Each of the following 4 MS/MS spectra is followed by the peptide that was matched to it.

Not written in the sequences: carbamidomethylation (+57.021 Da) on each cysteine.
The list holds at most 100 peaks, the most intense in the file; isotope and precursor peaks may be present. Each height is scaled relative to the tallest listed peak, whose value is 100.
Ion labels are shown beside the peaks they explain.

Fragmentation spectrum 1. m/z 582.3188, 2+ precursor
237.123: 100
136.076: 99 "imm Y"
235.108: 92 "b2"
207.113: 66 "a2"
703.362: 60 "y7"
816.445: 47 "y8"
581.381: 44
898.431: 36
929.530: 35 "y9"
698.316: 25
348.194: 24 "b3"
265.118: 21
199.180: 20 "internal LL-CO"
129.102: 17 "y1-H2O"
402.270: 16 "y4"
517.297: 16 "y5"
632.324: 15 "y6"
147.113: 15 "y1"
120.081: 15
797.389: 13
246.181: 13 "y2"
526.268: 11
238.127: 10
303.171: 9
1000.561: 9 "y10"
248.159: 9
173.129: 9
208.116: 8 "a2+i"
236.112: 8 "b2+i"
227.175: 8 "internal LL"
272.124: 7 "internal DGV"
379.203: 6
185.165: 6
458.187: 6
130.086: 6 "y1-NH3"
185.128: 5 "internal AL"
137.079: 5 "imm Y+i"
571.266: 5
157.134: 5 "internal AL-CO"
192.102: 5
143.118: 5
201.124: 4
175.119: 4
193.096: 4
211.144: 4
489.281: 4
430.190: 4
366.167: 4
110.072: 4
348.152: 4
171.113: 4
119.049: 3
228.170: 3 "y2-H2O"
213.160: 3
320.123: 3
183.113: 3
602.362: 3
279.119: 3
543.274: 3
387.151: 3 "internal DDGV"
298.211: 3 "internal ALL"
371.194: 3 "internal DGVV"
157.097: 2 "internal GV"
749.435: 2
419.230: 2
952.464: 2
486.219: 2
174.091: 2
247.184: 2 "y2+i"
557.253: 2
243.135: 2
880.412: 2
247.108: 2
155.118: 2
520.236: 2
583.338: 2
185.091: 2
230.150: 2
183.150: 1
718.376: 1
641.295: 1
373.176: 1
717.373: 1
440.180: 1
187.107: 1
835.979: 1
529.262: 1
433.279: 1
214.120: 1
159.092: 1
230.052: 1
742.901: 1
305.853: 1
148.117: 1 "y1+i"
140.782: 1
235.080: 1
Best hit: YALLADDGVVK
Estimated confidence: 99%
Species: Brachypodium distachyon

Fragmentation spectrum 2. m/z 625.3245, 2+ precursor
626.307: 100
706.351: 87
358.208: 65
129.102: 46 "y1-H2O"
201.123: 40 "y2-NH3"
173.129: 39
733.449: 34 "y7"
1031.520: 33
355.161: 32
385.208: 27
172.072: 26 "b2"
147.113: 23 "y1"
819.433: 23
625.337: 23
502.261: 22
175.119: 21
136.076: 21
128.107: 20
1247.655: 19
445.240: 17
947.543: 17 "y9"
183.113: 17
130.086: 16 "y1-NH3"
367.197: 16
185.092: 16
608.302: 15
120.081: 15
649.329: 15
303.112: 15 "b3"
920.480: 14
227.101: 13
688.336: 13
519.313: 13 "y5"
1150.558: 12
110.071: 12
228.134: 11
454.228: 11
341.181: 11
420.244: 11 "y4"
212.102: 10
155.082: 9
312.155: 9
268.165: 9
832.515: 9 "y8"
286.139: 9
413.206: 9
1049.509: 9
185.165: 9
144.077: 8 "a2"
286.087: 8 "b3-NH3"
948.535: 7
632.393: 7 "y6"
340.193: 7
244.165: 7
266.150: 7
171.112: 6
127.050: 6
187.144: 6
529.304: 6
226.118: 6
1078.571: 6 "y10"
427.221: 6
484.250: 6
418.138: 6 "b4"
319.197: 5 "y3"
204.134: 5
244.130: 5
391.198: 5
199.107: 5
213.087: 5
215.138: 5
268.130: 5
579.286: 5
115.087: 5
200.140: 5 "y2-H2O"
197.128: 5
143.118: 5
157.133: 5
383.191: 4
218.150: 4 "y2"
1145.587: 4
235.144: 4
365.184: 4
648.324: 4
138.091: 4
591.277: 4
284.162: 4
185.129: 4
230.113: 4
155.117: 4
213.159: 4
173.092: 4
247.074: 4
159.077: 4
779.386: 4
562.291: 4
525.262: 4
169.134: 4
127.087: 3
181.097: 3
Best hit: NGMDVTIVTTAK
Estimated confidence: 99%
Species: Brachypodium distachyon

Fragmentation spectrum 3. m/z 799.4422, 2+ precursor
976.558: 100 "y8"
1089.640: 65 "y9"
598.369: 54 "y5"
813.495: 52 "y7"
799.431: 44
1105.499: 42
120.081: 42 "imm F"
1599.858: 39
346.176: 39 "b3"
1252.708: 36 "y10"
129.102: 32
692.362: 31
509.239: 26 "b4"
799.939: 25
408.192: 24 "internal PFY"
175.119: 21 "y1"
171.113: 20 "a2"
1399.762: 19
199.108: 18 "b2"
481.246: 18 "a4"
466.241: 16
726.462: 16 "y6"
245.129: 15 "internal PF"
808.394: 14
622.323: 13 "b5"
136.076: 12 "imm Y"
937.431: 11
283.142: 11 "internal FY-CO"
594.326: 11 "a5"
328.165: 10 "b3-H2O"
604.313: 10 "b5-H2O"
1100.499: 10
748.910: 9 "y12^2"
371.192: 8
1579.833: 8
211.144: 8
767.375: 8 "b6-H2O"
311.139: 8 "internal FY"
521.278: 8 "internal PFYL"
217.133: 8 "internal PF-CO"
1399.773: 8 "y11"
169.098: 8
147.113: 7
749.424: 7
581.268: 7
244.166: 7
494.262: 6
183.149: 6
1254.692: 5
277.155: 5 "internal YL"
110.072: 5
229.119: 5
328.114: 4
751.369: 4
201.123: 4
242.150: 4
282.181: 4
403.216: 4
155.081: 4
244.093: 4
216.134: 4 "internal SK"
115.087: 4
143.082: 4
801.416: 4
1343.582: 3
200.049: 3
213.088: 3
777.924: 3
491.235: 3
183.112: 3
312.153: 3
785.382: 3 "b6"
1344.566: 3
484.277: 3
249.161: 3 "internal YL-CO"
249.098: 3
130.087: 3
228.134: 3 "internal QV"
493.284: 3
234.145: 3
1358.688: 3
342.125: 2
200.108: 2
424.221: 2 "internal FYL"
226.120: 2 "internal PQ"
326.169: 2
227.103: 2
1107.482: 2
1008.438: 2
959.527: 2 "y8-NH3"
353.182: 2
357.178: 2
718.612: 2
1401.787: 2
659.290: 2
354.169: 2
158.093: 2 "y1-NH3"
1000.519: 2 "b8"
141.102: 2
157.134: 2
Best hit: TPFYLYSKPQVVR
Estimated confidence: 99%
Species: Brachypodium distachyon

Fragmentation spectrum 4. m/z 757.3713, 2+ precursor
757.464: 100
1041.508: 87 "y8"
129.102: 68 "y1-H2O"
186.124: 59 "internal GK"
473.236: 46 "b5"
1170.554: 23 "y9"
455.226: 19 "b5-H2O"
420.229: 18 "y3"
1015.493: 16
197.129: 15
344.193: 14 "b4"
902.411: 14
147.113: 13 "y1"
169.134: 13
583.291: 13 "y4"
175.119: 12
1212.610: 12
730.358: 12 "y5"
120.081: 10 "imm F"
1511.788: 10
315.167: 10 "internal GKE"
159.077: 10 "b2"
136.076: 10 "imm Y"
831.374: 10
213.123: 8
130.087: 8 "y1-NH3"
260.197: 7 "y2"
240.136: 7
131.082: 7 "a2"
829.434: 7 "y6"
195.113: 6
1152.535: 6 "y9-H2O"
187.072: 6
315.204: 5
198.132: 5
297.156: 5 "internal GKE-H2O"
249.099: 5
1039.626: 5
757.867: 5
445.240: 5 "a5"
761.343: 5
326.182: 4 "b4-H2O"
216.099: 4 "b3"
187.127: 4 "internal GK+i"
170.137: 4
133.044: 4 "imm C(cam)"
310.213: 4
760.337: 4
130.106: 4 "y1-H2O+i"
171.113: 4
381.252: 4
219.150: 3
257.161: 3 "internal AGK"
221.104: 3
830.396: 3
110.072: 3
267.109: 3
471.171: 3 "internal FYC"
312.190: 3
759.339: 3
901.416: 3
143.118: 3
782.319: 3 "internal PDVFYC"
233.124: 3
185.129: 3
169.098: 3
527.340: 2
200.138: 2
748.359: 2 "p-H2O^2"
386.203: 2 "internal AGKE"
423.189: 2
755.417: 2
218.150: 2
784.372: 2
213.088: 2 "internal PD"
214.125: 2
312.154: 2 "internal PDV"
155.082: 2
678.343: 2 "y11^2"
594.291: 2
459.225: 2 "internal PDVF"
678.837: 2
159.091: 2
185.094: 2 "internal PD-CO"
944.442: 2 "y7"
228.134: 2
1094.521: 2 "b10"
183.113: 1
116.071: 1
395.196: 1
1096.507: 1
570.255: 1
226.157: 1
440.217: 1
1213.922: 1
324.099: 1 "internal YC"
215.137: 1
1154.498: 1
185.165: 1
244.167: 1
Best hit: SAGKEPDVFYCLK
Estimated confidence: 99%

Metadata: The sample originates from Brachypodium distachyon. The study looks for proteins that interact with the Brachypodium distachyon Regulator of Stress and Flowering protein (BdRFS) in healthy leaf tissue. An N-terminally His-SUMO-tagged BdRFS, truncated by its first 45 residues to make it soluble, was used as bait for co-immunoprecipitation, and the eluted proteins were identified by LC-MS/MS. Enzyme: trypsin. Spectra were acquired on Q Exactive HF. Where isotope peaks gave a fragment's charge, it was converted to its singly charged m/z.